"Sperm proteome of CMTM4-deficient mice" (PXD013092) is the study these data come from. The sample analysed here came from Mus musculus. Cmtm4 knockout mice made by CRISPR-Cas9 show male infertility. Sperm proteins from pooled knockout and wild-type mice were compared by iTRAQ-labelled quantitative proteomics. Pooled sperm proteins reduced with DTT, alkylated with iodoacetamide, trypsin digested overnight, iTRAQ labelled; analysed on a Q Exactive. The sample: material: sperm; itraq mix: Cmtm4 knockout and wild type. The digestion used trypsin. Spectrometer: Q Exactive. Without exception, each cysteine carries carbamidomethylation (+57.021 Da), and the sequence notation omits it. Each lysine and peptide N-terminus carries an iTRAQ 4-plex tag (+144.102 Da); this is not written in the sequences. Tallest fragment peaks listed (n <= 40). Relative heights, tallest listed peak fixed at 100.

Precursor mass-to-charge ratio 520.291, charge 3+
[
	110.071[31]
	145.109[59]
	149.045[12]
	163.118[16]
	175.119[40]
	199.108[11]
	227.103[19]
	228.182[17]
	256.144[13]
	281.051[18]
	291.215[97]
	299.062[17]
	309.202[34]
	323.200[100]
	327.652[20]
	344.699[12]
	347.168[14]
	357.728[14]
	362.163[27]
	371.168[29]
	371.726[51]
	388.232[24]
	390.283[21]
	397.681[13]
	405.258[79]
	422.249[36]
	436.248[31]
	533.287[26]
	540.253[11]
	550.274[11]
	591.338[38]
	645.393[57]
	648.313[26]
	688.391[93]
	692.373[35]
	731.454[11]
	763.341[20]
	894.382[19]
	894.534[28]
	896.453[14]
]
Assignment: KNNPEPWNK (high)
Chemical formula: C62[13C]9H111N18[15N]3O18; Calculated monoisotopic mass: 1557.8629 Da; Share of listed intensity explained: 54%; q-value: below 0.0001; Protein match: Cytochrome c oxidase subunit NDUFA4 (Ndufa4, Q62425); Position in protein: 48-56; Organism: Mus musculus; Measured neutral mass: 1557.851 Da; Residues whose order the peaks leave open: K1-N3
What each peak is:
291.215  y1
405.258  y2
591.338  y3
688.391  y4
344.699  y4^2+
645.393  b3
323.200  b3^2+
371.726  b4^2+
436.248  b5^2+
388.232  y2-17
199.108  int PE-28
227.103  int PE
145.109  intact tag